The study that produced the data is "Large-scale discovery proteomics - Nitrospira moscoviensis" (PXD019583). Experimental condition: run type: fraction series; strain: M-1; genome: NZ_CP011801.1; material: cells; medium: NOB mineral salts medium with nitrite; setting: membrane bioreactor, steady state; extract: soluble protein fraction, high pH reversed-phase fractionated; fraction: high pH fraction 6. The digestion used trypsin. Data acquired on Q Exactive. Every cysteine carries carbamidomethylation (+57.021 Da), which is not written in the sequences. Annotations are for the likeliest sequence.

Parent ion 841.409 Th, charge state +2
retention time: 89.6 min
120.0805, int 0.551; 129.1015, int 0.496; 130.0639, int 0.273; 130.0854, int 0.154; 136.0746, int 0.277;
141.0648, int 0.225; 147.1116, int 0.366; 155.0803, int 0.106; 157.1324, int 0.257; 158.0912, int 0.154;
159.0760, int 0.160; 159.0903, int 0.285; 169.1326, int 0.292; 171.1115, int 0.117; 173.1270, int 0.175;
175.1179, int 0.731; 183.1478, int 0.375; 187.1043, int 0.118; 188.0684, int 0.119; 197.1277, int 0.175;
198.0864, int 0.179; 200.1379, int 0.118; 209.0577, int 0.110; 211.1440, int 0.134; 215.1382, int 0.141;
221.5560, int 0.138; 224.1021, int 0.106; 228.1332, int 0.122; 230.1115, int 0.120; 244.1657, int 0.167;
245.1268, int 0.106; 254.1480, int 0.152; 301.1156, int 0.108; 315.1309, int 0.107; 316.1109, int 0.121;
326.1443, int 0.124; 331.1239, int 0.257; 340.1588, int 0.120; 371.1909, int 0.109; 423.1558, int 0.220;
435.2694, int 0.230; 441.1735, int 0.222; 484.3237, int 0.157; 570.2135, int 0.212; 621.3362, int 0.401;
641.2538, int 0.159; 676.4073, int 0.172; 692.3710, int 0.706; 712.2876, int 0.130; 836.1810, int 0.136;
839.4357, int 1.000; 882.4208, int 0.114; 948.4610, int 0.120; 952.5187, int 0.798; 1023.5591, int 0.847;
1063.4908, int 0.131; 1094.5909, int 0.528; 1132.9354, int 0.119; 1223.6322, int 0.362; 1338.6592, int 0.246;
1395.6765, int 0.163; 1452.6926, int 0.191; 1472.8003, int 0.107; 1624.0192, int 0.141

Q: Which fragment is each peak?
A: y_7 839.4357; y_9 1023.5591; y_8 952.5187; y_1 175.1179; y_6 692.3710; immonium F 120.0805; y_10 1094.5909; y_5 621.3362; y_11 1223.6322; internal TGGD 331.1239; y_12 1338.6592; y_3 435.2694; internal GT-H2O 141.0648; b_6-H2O 441.1735; b_7-H2O 570.2135; y_14 1452.6926; y_13 1395.6765; internal GT 159.0760; b_8-H2O 641.2538; y_1-NH3 158.0912; b_9-H2O 712.2876; b_5-H2O 326.1443; internal DEA 316.1109; b_3 230.1115; internal AGEL 371.1909

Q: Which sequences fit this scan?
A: AGTGGDEAALFAGELFR (99%)